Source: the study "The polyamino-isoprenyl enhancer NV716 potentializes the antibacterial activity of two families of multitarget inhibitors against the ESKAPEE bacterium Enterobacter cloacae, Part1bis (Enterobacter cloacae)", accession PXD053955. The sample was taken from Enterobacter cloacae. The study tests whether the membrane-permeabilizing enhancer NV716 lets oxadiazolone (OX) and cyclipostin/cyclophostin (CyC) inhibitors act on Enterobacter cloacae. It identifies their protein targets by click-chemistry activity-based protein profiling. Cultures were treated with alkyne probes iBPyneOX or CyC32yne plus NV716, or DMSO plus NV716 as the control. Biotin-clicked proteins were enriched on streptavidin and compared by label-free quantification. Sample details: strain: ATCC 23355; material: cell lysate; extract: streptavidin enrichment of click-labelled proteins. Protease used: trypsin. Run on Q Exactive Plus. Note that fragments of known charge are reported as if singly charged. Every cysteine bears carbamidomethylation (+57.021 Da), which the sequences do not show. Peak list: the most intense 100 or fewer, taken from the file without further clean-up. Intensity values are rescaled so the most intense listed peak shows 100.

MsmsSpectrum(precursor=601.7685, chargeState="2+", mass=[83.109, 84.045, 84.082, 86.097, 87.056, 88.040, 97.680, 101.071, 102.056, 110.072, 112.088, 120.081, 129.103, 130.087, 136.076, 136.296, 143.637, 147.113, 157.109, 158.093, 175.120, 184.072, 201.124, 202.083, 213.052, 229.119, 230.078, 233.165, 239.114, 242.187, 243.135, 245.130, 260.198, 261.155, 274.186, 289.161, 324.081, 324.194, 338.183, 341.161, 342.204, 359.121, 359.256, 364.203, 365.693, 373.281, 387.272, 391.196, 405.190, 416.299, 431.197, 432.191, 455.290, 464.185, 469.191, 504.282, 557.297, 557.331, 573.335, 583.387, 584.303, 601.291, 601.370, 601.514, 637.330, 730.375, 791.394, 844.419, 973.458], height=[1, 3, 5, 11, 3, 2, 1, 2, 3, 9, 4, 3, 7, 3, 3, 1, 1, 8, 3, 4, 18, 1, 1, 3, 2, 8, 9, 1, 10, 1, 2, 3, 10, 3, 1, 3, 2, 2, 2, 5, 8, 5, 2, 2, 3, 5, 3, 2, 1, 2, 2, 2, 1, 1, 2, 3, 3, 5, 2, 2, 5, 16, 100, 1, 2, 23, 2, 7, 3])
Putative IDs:
1. NDENPEITDR [99%]
PTMs: none; Calculated mass: 1201.5211 Da; Precursor mass error: +1.1 ppm; Backbone bonds with an ion: 6 of 9; Measured neutral mass: 1201.522 Da; Stretches of unproven order: N1-D2, P5-E6, T8-D9
Ion assignments: y6 (730.375) | y1 (175.120) | imm(L/I) (86.097) | b2 (230.078) | y7 (844.419) | b3 (359.121) | imm(R-NH3) (112.088) | y1-NH3 (158.093) | y6^2 (365.693) | imm(E-H2O) (84.045) | a2 (202.083) | y8 (973.458) | imm(E) (102.056) | a1 (87.056) | y4 (504.282) | y1-H2O (157.109) | imm(D) (88.040) | y3 (391.196) | b2-NH3 (213.052)